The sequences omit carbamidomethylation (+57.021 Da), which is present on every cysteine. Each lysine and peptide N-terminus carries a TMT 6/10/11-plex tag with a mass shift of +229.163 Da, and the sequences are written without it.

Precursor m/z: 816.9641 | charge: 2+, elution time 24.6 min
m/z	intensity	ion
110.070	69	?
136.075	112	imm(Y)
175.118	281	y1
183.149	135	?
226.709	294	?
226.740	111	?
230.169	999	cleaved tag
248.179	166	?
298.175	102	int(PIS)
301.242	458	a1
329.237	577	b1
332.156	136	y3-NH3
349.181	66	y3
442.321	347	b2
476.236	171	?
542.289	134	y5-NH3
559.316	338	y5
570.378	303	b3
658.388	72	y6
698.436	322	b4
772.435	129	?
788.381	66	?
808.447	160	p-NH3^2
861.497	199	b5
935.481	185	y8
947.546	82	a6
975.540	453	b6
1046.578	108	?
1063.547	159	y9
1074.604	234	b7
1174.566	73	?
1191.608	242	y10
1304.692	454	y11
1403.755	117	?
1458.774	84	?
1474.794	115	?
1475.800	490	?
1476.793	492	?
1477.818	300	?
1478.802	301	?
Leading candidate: VLQQYNVPISSR
Probability correct: 0.99
Modified residues: only the fixed ones | Elemental formula: C70[13C]4H122N19[15N]O21 | Mass error: -3.8 ppm | Matched intensity: 67% | Bonds covered: 9 of 11 | Residues the ladder does not order: P8-I9

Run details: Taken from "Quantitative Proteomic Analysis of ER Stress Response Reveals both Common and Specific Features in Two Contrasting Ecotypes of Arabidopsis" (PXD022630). The biological source of the sample is Arabidopsis thaliana. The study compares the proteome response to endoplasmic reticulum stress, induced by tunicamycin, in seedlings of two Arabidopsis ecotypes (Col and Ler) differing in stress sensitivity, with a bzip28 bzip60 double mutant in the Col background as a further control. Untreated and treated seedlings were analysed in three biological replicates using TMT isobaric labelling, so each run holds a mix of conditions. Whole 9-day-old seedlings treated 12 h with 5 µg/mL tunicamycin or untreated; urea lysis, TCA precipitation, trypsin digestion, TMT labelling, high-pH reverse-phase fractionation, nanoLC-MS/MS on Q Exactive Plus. Sample conditions: material: whole seedlings. Protease for the digest: trypsin. Fragmentation = HCD.